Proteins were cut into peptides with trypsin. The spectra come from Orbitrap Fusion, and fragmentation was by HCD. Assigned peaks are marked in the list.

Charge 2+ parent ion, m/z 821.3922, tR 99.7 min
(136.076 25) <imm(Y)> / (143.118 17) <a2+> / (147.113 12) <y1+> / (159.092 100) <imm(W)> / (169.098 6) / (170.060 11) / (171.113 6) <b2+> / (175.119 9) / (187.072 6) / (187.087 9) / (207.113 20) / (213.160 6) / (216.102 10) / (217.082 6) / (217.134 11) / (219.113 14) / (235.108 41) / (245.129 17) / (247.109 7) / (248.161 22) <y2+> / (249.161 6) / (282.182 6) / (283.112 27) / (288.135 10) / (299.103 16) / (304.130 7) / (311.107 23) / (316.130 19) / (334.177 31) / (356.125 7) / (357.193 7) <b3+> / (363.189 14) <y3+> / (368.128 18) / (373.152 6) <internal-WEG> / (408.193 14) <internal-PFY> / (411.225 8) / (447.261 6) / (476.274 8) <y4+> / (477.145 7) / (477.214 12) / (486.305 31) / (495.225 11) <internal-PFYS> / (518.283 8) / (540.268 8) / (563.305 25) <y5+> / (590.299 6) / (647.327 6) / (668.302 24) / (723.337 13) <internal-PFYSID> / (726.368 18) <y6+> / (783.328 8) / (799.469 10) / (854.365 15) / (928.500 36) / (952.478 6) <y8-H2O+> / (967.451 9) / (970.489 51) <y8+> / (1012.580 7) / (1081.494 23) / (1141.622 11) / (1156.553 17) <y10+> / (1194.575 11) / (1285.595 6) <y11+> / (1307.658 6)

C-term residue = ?
Lysine, symbol K.

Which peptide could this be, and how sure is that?
1. GIWEGEPFYSIDTK - very high, 99%
Probably co-isolated: M[Oxidation]YGMDVPALEEELK/2 at m/z 820.88, with 311.107 = b2+; 368.128 = b3+; 518.283 = y4+; 647.327 = y5+; 928.500 = y8+